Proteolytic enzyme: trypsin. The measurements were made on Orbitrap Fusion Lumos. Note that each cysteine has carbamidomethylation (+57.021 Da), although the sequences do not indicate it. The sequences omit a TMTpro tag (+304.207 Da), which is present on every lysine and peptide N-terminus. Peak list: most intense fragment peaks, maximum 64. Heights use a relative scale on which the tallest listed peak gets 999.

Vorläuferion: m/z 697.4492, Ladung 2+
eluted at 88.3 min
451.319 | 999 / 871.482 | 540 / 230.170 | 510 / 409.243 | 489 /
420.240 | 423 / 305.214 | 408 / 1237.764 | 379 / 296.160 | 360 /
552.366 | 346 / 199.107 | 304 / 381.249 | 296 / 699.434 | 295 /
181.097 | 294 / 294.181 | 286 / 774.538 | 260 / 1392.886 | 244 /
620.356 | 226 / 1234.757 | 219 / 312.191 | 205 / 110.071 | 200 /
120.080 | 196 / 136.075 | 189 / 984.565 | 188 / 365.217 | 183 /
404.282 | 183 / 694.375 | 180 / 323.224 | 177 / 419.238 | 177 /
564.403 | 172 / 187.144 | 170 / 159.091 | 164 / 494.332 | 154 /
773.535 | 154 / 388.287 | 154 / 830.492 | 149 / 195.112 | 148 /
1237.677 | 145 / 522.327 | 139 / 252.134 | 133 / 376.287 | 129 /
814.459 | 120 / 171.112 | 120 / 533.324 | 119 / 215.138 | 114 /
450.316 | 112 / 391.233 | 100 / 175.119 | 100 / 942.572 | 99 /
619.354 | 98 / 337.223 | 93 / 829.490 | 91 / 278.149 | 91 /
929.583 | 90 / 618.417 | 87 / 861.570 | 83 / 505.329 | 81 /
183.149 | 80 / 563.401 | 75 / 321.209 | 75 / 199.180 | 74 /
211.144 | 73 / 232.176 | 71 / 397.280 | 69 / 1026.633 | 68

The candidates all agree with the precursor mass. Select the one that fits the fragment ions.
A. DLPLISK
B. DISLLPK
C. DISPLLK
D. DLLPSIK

C: DISPLLK. Matched b and y ions by option: 4 for A, 6 for B, 8 for C and 6 for D.

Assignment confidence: fairly high
Other candidates: DLSPLLK (very low); DISPILK (very low)
Peak assignments under the best match: 451.319 -> y1; 420.240 -> b1; 305.214 -> whole tag; 774.538 -> y4; 620.356 -> b3; 564.403 -> y2; 830.492 -> b5; 533.324 -> b2; 861.570 -> y5; 505.329 -> a2